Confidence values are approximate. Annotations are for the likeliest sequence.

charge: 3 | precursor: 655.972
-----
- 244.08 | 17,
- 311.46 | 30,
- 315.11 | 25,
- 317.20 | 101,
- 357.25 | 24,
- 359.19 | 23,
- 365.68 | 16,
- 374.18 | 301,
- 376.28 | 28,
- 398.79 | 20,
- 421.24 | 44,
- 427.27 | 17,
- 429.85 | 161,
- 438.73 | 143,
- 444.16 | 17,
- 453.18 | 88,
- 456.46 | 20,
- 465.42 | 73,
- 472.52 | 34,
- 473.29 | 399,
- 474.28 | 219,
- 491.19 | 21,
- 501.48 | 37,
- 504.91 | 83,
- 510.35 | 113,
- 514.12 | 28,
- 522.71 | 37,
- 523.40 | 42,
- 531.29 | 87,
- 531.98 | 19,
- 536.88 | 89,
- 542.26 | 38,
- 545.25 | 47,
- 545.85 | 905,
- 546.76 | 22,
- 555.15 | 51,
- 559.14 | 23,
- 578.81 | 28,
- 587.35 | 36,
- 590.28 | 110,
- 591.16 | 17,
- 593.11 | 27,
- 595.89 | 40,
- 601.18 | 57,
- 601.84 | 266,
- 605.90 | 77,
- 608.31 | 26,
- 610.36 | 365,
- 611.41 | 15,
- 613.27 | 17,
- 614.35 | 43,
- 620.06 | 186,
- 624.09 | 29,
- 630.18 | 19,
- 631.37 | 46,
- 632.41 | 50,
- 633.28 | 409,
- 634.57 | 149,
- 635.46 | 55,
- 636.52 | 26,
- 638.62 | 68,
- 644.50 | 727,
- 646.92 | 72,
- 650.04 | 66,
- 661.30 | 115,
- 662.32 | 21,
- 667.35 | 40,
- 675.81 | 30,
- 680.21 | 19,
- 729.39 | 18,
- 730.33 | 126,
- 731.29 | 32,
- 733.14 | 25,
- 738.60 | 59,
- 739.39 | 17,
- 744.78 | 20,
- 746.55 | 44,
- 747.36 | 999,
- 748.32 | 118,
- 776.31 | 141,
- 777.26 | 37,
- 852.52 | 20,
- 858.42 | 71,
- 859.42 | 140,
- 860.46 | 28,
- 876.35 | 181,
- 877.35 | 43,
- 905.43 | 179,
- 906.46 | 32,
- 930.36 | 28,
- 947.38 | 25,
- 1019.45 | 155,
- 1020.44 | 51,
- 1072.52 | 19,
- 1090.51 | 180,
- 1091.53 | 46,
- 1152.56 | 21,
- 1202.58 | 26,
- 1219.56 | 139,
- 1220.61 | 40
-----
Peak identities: y3++ = 317.20; y1-NH3 = 359.19; y4++ = 374.18; y1 = 376.28; y5++ = 438.73; b6++ = 453.18; y2 = 473.29; b2 = 491.19; b7++ = 510.35; y7++ = 531.29; b8-H2O++ = 536.88; b8++ = 545.85; b3 = 590.28; b3 isotope = 591.16; y8++ = 595.89; b9++ = 610.36; y3 = 633.28; y9-H2O++ = 644.50; b4 = 661.30; b4 isotope = 662.32; b10++ = 667.35; y4-NH3 = 730.33; y4-NH3 isotope = 731.29; y4 = 747.36; y4 isotope = 748.32; b5 = 776.31; b5 isotope = 777.26; y5-H2O = 858.42; y5-NH3 = 859.42; y5-NH3 isotope = 860.46; y5 = 876.35; y5 isotope = 877.35; b6 = 905.43; b6 isotope = 906.46; y6 = 947.38; b7 = 1019.45; b7 isotope = 1020.44; b8 = 1090.51; b8 isotope = 1091.53; b9 = 1219.56; b9 isotope = 1220.61
Likeliest peptide: [TMT6plex]-TC[Carbamidomethyl]VADENAENC[Carbamidomethyl]D[Dehydrated]K[TMT6plex]
Probability: 90%
Mods: a TMT 6/10/11-plex tag on the N-terminus, carbamidomethylation on C2, carbamidomethylation on C11, dehydration on D12 and a TMT 6/10/11-plex tag on K13 | Calculated mass: 1964.8974 Da | Backbone bonds with an ion: 11 of 12 | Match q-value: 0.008 | Organism: Rattus norvegicus | Neutral mass: 1964.894 Da

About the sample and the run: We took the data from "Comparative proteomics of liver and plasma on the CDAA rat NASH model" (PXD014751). The sample material stems from Rattus norvegicus. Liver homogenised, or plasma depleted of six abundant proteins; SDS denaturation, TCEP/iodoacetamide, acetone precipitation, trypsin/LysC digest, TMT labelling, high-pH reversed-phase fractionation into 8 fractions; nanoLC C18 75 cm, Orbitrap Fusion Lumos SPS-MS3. The sample: strain: Han Wistar (RjHan:WI); time: 12 weeks on diet; diet: CDAA and CSAA animals mixed in one TMT plex. Cleavage enzyme: trypsin. Fragmentation: CID; instrument: Orbitrap Fusion Lumos. Fragment masses are of low resolution, good to about 0.5 m/z.